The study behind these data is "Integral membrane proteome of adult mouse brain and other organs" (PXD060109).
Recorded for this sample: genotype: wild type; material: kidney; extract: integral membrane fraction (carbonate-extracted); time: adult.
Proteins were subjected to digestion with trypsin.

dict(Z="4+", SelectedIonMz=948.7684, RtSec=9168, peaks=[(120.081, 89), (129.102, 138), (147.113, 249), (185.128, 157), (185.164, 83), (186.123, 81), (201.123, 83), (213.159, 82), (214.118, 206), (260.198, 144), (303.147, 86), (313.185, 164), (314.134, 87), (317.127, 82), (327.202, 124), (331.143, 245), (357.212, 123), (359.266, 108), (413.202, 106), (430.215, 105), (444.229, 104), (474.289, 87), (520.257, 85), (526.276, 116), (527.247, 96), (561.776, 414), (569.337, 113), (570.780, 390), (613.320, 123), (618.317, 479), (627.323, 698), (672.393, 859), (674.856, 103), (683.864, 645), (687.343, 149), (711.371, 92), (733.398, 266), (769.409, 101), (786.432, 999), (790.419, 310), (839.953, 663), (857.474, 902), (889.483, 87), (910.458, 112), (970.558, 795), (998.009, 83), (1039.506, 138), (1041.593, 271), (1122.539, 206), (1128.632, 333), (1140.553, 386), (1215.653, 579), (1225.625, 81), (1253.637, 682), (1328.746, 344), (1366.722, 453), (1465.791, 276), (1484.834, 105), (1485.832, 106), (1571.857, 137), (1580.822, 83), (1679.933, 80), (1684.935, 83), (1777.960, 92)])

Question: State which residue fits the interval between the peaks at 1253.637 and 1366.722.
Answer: The spacing comes out at 113.085. That corresponds to leucine or isoleucine (L/I), residue mass 113.084.

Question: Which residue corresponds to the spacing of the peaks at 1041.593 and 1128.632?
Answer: Measured gap 87.039 versus residue mass 87.032: a match to serine (S).

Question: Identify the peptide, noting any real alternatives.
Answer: LAVERPEDETLLVNVVC(cam)GILSGVISSAIANPTDVLK, probability 99%

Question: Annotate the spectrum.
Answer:
y7 786.432
y8 857.474
y6 672.393
y9 970.558
b11++ 627.323
b11 1253.637
b15++ 839.953
b12++ 683.864
y12 1215.653
b11-H2O++ 618.317
b12 1366.722
b10-H2O++ 561.776
b10++ 570.780
b10 1140.553
y13 1328.746
y11 1128.632
b14++ 790.419
b13 1465.791
y10 1041.593
b13++ 733.398
y1 147.113
C(cam)GI internal 331.143
VN internal 214.118
b10-H2O 1122.539
VNV internal 313.185
b2 185.128
y2 260.198
y1-H2O 129.102
b9 1039.506
y16 1571.857
LVN internal 327.202
LSGV internal 357.212
b5 569.337
b8 910.458
y3 359.266
y15 iso1 1485.832
PTDV internal 413.202
VC(cam)GI internal 430.215
y15 1484.834
C(cam)GIL internal 444.229
b12-H2O++ 674.856
y7-NH3 769.409
b16 1777.960
PTD internal 314.134
y4 474.289
b16++ 889.483
b9++ 520.257
LS internal 201.123
y17 1684.935
b18++ 998.009
LV-CO internal 185.164
LV internal 213.159
VC(cam)G internal 317.127
VN-CO internal 186.123

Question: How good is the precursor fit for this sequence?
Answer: The theoretical m/z is 948.7670, which gives an error of +1.4 ppm.

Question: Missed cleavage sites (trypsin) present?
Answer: Missed sites: 0.

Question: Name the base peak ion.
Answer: The peak at m/z 786.432 belongs to y7, i.e. the last 7 residues (NPTDVLK), charge 1+.